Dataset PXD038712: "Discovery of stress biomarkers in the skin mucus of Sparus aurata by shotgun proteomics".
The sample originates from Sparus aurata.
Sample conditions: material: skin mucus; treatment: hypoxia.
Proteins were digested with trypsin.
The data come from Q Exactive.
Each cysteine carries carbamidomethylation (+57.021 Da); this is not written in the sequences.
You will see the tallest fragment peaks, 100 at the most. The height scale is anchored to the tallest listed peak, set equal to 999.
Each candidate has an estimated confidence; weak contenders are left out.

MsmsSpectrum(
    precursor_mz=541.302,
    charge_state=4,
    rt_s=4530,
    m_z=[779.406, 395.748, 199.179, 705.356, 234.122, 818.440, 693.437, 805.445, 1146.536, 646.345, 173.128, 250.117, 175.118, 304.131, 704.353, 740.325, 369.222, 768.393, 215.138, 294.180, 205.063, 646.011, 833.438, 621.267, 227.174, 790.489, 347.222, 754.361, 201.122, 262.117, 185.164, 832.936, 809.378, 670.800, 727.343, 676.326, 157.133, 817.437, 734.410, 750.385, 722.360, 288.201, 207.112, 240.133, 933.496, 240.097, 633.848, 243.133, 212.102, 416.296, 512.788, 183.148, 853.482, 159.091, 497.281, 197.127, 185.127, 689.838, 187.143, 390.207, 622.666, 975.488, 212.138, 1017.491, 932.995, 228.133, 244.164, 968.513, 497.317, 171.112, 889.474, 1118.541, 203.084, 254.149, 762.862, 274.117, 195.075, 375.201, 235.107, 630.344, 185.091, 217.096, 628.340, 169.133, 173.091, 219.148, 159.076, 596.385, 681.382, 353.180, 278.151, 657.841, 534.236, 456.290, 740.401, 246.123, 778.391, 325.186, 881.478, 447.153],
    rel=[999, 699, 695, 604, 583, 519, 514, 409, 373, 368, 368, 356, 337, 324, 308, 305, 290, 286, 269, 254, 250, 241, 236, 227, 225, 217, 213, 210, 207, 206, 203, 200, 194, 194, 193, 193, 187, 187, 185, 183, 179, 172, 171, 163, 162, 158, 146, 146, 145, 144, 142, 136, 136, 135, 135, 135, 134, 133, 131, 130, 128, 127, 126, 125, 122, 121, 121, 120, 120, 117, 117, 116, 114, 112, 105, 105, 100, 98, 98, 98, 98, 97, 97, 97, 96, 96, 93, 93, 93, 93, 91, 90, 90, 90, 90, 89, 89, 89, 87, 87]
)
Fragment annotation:
| m/z | ion |
|---|---|
| 175.118 | y1+ |
| 369.222 | y3+ |
| 497.317 | y4+ |
| 596.385 | y5+ |
| 693.437 | y6+ |
| 347.222 | y6++ |
| 790.489 | y7+ |
| 395.748 | y7++ |
| 832.936 | y14++ |
| 889.474 | y15++ |
| 932.995 | y16++ |
| 968.513 | y17++ |
| 646.011 | y17+++ |
| 227.174 | b2+ |
| 833.438 | b15++ |
| 199.179 | a2+ |
| 294.180 | int PPV |
| 646.345 | y17+++ isotope |
| 933.496 | y16++ isotope |
Proposed sequence: IIASLAERPYEEPPVKPPR
Confidence: 99%
Molecular formula: C99H160N26O28 | Intensity explained: 26% | Backbone bonds with an ion: 10 of 18 | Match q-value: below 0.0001 | Source protein: Ankyrin repeat and sterile alpha motif domain containing 1A (ANKS1A, A0A671Y5D4) | Residues: 806-824 | Species: Sparus aurata | Measured neutral mass: 2161.179 Da | Order not shown by the fragments: A6-E12